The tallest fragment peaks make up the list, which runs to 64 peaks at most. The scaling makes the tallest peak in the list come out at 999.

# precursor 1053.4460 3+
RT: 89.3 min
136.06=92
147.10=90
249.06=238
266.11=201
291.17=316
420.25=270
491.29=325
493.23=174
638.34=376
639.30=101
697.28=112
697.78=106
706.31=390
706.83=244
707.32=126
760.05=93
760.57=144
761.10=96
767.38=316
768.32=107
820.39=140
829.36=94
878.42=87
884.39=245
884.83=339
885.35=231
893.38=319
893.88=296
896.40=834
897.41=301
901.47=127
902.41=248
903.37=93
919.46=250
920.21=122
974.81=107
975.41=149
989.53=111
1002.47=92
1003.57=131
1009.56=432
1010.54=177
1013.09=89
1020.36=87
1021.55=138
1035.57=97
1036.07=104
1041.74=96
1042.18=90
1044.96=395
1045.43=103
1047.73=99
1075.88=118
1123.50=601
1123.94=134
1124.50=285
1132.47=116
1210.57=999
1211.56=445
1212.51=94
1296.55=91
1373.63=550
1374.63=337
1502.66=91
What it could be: {"QHPPADSSVTM[Oxidation]EDMNEYSNIEEFAEGSK": "90%", "QHPPADSSVTMEDM[Oxidation]NEYSNIEEFAEGSK": "10%"}
Same sequence; the site is what is uncertain.
Modified residues: oxidation on M11
Chemical formula: C131H196N34O53S2
Error: +1.1 ppm
Share of listed intensity explained: 70%
Bonds covered: 18 of 27
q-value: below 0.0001
Precursor neutral mass: 3157.316 Da
Matched peaks for the first candidate: {"imm(Y)": 136.06, "y1+": 147.10, "b2-NH3+": 249.06, "b2+": 266.11, "y3+": 291.17, "y4+": 420.25, "y5+": 491.29, "y6+": 638.34, "y6+ 13C": 639.30, "b13++": 706.31, "y7+": 767.38, "y7+ 13C": 768.32, "b8+": 820.39, "y8-H2O+": 878.42, "b16-H2O++": 884.39, "b16++": 893.38, "y8+": 896.40, "y8+ 13C": 897.41, "b9-H2O+": 901.47, "b9-NH3+": 902.41, "b9-NH3+ 13C": 903.37, "b9+": 919.46, "b17++": 974.81, "b10-H2O+": 1002.47, "b10-NH3+": 1003.57, "y9+": 1009.56, "y9+ 13C": 1010.54, "b10+": 1020.36, "prec-H2O+++": 1047.73, "b19++": 1075.88, "y10+": 1123.50, "y11+": 1210.57, "y11+ 13C": 1211.56, "b12+": 1296.55, "y12+": 1373.63, "y12+ 13C": 1374.63, "y13+": 1502.66}

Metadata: Organism: Homo sapiens. Protein digestion was performed with trypsin. How were the spectra acquired? On Orbitrap Fusion Lumos, using HCD. Fragments were measured at unit resolution, so match them within 0.5 m/z.